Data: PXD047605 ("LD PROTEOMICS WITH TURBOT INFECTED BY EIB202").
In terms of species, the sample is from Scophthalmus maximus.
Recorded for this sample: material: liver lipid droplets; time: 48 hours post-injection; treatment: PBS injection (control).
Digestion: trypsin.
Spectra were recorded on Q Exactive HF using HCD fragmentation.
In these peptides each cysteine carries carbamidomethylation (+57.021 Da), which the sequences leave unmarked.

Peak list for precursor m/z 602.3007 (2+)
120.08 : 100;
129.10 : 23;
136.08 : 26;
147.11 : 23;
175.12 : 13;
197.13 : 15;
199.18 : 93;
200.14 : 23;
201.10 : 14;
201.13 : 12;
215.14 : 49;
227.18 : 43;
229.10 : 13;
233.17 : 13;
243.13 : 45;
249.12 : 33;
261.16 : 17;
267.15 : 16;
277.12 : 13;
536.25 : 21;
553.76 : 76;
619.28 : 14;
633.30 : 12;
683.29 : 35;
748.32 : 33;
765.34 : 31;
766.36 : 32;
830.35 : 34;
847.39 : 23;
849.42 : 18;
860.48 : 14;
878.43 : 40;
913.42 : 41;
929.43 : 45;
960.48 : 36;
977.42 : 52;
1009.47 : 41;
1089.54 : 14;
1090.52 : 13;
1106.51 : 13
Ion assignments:
F immonium 120.08
y1-18 129.10
y1 147.11
a2 199.18
b2 227.18
y2 261.16
y5 536.25
y6 683.29
y7-64 766.36
y7 830.35
y8-64 913.42
y8 977.42
Proposed peptides:
- LIFFM(ox)GAM(ox)NK, probability 0.95
Mods: oxidation on M5 and oxidation on M8; Explained intensity: 42%; Bond coverage: 6 of 9; Order taken from the database: G6-M8
Likely co-fragmented peptide: IELVDWEGNK/2 at m/z 601.80, with b2 243.13, y5 633.30, y6 748.32, y7 847.39, y8 960.48